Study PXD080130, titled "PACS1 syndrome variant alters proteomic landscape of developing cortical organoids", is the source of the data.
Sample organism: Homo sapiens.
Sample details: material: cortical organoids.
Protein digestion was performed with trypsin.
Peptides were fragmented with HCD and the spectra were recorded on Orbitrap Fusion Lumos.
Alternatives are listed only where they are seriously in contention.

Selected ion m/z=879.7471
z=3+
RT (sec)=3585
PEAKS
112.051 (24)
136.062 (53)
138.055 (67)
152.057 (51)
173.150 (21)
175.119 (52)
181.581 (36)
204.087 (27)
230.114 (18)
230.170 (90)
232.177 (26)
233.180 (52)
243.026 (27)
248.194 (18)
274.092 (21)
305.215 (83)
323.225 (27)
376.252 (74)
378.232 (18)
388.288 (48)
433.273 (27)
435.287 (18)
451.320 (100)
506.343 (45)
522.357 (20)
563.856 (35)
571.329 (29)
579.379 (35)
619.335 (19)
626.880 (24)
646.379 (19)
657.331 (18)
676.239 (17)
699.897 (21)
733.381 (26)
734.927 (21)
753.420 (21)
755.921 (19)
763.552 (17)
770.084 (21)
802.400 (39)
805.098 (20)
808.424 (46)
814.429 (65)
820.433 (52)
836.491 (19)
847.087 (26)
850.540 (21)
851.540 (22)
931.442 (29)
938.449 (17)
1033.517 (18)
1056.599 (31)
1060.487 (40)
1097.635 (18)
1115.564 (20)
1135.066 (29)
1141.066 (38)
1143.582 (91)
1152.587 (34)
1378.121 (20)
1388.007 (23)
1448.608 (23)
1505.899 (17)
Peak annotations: 451.32 -> y1, 522.36 -> y2, 579.38 -> y3, 506.34 -> y4(2+), 563.86 -> y5(2+), 376.25 -> b1, 433.27 -> b2, 619.34 -> b4, 733.38 -> b6, 626.88 -> y7-H3PO4(2+), 755.92 -> y9-H3PO4(2+), 802.40 -> b7-H3PO4, 931.44 -> b8-H3PO4, 1060.49 -> b9-H3PO4, 847.09 -> precursor-H3PO4(3+), 305.22 -> tag ion
Putative peptide: (+304.21)-AGGEGGS(+79.97)EEEGS(+79.97)DK(+304.21)GAK(+304.21)
Certainty: 99%
PTMs: a TMTpro tag on the N-terminus, phosphorylation on S7, phosphorylation on S12, a TMTpro tag on K14 and a TMTpro tag on K17
Formula: C84[13C]21H174N22[15N]6O45P2
Calculated mass: 2636.2190 Da
Mass error: +0.2 ppm
Matched intensity: 30%
Backbone bonds with an ion: 9 of 16
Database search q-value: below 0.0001
Protein's organism: Homo sapiens
Observed mass: 2636.219 Da
Residues whose order the peaks leave open: G3-E4, S7-S12